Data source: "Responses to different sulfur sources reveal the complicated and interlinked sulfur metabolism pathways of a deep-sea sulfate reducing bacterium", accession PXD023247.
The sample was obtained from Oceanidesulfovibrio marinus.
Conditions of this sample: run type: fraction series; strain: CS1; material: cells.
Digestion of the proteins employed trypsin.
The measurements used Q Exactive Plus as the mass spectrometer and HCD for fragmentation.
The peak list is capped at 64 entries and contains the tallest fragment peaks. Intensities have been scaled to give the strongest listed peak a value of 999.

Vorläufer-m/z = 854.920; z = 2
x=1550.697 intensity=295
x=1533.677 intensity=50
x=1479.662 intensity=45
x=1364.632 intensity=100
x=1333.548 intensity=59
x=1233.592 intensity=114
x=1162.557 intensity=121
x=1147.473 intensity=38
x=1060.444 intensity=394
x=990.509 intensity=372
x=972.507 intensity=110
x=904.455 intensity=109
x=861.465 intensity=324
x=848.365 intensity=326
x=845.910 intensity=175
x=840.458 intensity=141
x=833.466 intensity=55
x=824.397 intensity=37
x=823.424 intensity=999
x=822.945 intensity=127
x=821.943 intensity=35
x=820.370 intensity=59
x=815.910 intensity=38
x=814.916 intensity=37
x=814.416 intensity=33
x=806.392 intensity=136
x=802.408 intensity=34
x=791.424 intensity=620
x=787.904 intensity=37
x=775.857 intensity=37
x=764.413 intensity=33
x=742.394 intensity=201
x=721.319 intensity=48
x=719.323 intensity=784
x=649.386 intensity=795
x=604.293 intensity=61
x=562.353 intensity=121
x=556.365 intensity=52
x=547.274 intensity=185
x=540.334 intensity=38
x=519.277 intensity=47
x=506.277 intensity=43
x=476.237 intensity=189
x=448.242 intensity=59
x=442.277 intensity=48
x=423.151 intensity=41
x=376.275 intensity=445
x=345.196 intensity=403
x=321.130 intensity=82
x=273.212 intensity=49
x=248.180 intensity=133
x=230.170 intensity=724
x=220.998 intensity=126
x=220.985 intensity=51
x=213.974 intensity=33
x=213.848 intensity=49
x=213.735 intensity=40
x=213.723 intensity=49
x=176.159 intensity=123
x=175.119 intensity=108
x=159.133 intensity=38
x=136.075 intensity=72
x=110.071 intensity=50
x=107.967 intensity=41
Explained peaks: y(1) (376.275) | y(2) (562.353) | y(3) (649.386) | y(4) (764.413) | y(5) (861.465) | y(6) (990.509) | y(8) (1162.557) | y(9) (1233.592) | y(10) (1364.632) | b(1) (345.196) | b(2) (476.237) | b(3) (547.274) | b(4) (604.293) | b(5) (719.323) | b(6) (848.365) | b(8) (1060.444) | b(9) (1147.473) | b(10) (1333.548) | a(2) (448.242) | a(3) (519.277) | a(6) (820.370) | parent-H2O^2 (845.910) | whole tag (230.170)
First choice: (+229.16)-DMAGDEPDSWK(+229.16)
Confidence: 99%
Mods: a TMT 6/10/11-plex tag on the N-terminus and a TMT 6/10/11-plex tag on K11
Formula: C68[13C]8H115N15[15N]2O25S